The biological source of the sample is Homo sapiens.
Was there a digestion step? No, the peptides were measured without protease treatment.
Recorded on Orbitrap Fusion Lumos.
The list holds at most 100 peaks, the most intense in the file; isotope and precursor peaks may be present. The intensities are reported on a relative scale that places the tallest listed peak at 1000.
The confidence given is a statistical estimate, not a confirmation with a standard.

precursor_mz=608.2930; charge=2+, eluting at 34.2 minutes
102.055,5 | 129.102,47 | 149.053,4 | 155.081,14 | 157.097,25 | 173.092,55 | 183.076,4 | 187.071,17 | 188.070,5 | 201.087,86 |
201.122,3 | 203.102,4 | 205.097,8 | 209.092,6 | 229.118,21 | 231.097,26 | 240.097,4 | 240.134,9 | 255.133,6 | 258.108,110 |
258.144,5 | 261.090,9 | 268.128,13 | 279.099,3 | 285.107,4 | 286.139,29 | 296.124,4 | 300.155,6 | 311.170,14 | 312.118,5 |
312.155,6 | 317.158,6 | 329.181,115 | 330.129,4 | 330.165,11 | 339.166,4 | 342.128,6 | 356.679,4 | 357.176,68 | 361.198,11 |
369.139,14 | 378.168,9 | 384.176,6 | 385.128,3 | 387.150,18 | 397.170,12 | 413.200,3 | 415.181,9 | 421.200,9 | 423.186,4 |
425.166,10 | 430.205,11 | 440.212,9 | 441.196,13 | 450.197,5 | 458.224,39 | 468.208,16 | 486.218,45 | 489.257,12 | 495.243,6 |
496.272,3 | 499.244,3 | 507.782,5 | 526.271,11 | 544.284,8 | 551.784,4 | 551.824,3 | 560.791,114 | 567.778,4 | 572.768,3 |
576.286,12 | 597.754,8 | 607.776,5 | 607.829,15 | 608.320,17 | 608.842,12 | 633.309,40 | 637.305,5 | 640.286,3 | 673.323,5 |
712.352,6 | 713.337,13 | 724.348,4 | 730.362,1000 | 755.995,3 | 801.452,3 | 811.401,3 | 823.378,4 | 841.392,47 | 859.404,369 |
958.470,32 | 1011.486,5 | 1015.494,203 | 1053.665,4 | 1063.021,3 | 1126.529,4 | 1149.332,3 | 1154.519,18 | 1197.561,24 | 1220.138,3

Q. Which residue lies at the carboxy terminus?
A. Tryptophan, symbol W.

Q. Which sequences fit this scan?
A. AEGVEPGSQRW
Assignment confidence: 99%

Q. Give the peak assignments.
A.
ion	m/z
y6	730.362
y7	859.404
y9	1015.494
a4	329.181
b3	258.108
b2	201.087
b4	357.176
a2	173.092
y7-H2O	841.392
int GV-CO	129.102
b5	486.218
y5	633.309
a5	458.224
y8	958.470
int EGV	286.139
int GV	157.097
int VE	229.118
int EG	187.071
b5-H2O	468.208
int PG	155.081
int EGV-H2O	268.128
y6-NH3	713.337
y4	576.286
y3	489.257
y7++	430.205
y2	361.198
int PGSQR	526.271
int EGVE	415.181
y7-H2O++	421.200
y1	205.097
y5++	317.158
y6-H2O	712.352
b10	1011.486
imm. E	102.055
b4-H2O	339.166
b2-H2O	183.076
y6-H2O++	356.679
b3-H2O	240.097
y10-H2O	1126.529
int VE-CO	201.122
y9-H2O++	499.244
y10++	572.768

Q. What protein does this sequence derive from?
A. Ubiquitin domain-containing protein 2 (UBTD2, Q8WUN7), residues 184 to 194.

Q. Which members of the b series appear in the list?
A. b2, b3, b4, b5 and b10.

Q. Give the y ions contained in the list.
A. y1, y2, y3, y4, y5, y6, y7, y8, y9 and y10.

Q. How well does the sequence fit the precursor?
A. The computed m/z is 608.2913; the error is therefore +2.8 ppm.